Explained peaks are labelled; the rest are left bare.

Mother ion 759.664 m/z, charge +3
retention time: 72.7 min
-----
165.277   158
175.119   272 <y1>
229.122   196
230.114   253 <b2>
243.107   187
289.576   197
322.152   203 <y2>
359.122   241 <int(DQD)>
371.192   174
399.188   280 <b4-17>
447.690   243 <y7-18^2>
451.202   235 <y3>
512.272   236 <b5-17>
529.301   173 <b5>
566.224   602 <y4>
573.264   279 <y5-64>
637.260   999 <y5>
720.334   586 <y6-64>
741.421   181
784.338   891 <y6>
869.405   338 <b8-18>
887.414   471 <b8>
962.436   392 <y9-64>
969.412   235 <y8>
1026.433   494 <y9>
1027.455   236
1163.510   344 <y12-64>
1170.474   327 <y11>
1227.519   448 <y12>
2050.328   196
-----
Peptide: QTSVLDQDYGGSGGQFADEM[Oxidation]R (confidence 99%)
Calculated monoisotopic mass: 2275.9652 Da
Matched intensity: 85%
Cleavages seen: 13 of 20
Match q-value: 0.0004
Species: Hypsibius exemplaris
Neutral mass: 2275.970 Da

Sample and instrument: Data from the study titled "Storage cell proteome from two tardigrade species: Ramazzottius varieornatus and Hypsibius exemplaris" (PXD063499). Species in the dataset: Ramazzottius varieornatus and Hypsibius exemplaris. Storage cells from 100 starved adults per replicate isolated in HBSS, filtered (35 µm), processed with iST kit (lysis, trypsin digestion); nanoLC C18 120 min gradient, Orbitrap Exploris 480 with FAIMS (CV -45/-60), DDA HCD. The sample: material: storage cells; treatment: starved 48 h. Enzyme used for proteolysis: trypsin. Setup: Orbitrap Exploris 480, HCD.